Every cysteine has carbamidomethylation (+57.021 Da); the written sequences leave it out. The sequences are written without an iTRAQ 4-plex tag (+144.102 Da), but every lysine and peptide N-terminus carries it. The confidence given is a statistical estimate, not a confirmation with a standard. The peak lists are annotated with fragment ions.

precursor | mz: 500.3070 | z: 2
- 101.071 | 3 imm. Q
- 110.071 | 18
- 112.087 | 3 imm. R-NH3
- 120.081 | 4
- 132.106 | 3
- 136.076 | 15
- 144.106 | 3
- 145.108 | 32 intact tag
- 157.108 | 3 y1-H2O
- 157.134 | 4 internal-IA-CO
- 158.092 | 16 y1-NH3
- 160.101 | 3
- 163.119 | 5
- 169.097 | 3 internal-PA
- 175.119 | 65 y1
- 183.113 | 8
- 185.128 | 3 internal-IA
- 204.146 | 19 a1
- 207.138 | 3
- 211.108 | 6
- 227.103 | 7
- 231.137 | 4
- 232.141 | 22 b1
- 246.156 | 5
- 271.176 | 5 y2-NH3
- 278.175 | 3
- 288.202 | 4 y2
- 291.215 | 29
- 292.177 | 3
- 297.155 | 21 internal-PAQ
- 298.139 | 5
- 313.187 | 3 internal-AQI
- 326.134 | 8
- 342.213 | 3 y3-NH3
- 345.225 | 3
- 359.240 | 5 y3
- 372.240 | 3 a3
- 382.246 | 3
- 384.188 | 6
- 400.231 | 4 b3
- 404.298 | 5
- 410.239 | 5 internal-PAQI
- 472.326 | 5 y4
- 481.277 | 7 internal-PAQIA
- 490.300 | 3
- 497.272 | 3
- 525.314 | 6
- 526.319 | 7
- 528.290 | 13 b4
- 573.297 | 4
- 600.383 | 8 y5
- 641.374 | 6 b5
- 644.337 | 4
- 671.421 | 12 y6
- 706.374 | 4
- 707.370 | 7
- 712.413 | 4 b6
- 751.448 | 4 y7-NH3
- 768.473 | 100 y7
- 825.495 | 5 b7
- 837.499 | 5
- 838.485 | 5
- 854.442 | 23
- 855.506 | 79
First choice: SPAQIALR, confident, 99%
Mods: only the fixed ones
Formula: C41[13C]3H78N13[15N]O12
Calculated monoisotopic mass: 998.5995 Da
Mass error: -0.0 ppm
Intensity explained: 57%
Backbone bonds with an ion: 7 of 7
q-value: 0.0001
Precursor neutral mass: 998.599 Da
Order not shown by the fragments: none

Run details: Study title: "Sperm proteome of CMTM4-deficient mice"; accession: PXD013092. organism=Mus musculus. Experimental condition: material: sperm; itraq mix: Cmtm4 knockout and wild type. Proteins were subjected to digestion with trypsin. Acquisition instrument: Q Exactive.